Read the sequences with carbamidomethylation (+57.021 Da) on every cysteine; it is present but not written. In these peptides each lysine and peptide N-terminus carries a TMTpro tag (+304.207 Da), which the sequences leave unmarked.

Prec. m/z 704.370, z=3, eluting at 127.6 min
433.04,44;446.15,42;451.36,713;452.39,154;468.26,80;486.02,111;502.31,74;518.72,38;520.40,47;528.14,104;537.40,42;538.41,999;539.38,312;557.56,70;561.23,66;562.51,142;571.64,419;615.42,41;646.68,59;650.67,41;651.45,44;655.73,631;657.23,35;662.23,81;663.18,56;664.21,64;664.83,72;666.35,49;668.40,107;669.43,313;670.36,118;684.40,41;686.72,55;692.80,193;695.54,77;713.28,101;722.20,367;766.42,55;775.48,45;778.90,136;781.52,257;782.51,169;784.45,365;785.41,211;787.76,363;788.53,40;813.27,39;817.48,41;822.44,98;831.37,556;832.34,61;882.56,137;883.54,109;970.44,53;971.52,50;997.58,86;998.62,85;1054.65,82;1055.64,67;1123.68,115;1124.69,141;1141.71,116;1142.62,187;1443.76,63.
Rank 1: YSLLTDGSWDMSK
Reliability: near certain
Calculated monoisotopic mass: 2110.0902 Da | Backbone bonds with an ion: 12 of 12 | Organism: Homo sapiens | Observed mass: 2110.088 Da | Residues the ladder does not order: none
Marked peaks: 451.36 (y1); 452.39 (y1 iso1); 468.26 (b1); 486.02 (y5^2+); 528.14 (b7^2+); 537.40 (b2-H2O); 538.41 (y2); 539.38 (y2 iso1); 562.51 (b8-H2O^2+); 571.64 (b8^2+); 615.42 (y8^2+); 655.73 (b9-H2O^2+); 668.40 (b3); 669.43 (y3); 670.36 (y3 iso1); 722.20 (b10^2+ or y10^2+); 766.42 (y4-H2O); 778.90 (y11^2+); 781.52 (b4); 782.51 (b4 iso1); 784.45 (y4); 785.41 (y4 iso1); 787.76 (b11^2+); 822.44 (y12^2+); 831.37 (b12^2+); 882.56 (b5); 970.44 (y5); 997.58 (b6); 1054.65 (b7); 1055.64 (b7 iso1); 1123.68 (b8-H2O); 1141.71 (b8); 1443.76 (y10)

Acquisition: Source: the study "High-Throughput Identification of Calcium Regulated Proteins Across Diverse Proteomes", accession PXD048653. The sample was obtained from Homo sapiens. HEK293T lysate mixed with EGTA, CaCl2, MgCl2 or both, heated 42-62 °C, soluble fraction collected; reduced, alkylated, SP3 cleanup, LysC/trypsin digestion, TMTpro labelling, fractionation; Orbitrap Eclipse LC-MS/MS. Recorded for this sample: strain: HEK293T; material: cell lysate, soluble fraction after heating; treatment: thermal gradient 42-62 °C (PISA); fraction: 2. Cleaved with trypsin. Run on Orbitrap Eclipse, fragmented with CID. MS2 resolution: low (0.5 m/z tolerance).